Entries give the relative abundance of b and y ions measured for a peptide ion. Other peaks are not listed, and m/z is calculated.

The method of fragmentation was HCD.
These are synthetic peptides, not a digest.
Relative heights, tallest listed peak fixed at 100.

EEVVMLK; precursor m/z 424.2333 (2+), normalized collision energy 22
[
	147.1128/16 = y_1
	245.6565/1 = y_4(2+)
	259.0925/8 = b_2
	260.1969/26 = y_2
	295.1907/18 = y_5(2+)
	358.1609/1 = b_3
	391.2374/100 = y_3
	490.3058/66 = y_4
	589.3742/46 = y_5
	718.4167/3 = y_6
]

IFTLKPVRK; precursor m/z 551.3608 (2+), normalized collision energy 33
[
	147.1128/19 = y_1
	250.1712/1 = y_4(2+)
	261.1598/36 = b_2
	303.2139/2 = y_2
	314.2187/6 = y_5(2+)
	362.2074/27 = b_3
	370.7607/4 = y_6(2+)
	402.2823/2 = y_3
	421.2845/28 = y_7(2+)
	475.2915/1 = b_4
	478.3080/6 = b_8(2+)
	494.8188/45 = y_8(2+)
	499.3351/100 = y_4
	627.4301/51 = y_5
	740.5141/34 = y_6
	841.5618/70 = y_7
	988.6302/11 = y_8
]

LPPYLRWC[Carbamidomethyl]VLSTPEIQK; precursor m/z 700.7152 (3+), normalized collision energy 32
[
	147.1128/6 = y_1
	211.1441/19 = b_2
	275.1714/9 = y_2
	307.6790/1 = y_5(2+)
	388.2554/8 = y_3
	593.3155/4 = b_9(2+)
	614.3508/18 = y_5
	715.3985/4 = y_6
	758.9007/1 = y_12(2+)
	802.4305/11 = y_7
	815.4427/3 = y_13(2+)
	856.9451/2 = b_14(2+)
	896.9744/8 = y_14(2+)
	915.5146/5 = y_8
	945.5007/100 = y_15(2+)
	994.0271/4 = y_16(2+)
]

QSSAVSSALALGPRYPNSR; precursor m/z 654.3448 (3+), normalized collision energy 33
[
	175.1190/4 = y_1
	216.0979/6 = b_2
	237.1270/1 = y_4(2+)
	303.1299/1 = b_3
	374.1670/2 = b_4
	473.2354/2 = b_5
	473.7463/3 = y_8(2+)
	530.2883/2 = y_9(2+)
	565.8069/4 = y_10(2+)
	622.3489/5 = y_11(2+)
	657.8675/9 = y_12(2+)
	701.3835/22 = y_13(2+)
	744.8995/100 = y_14(2+)
	794.4337/34 = y_15(2+)
	829.9523/14 = y_16(2+)
	873.4683/33 = y_17(2+)
	916.9843/13 = y_18(2+)
]

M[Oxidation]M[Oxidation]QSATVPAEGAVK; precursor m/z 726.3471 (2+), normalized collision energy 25
[
	147.1128/3 = y_1
	246.1812/3 = y_2
	295.0781/31 = b_2
	317.2183/1 = y_3
	374.2398/9 = y_4
	423.1367/15 = b_3
	503.2824/4 = y_5
	510.1687/12 = b_4
	579.3117/2 = y_12(2+)
	581.2058/8 = b_5
	652.8294/4 = y_13(2+)
	671.3723/100 = y_7
	682.2535/7 = b_6
	770.4407/18 = y_8
	781.3219/15 = b_7
	871.4883/34 = y_9
	942.5255/26 = y_10
	1029.5575/40 = y_11
	1157.6161/29 = y_12
	1304.6515/2 = y_13
	1305.5813/2 = b_13
]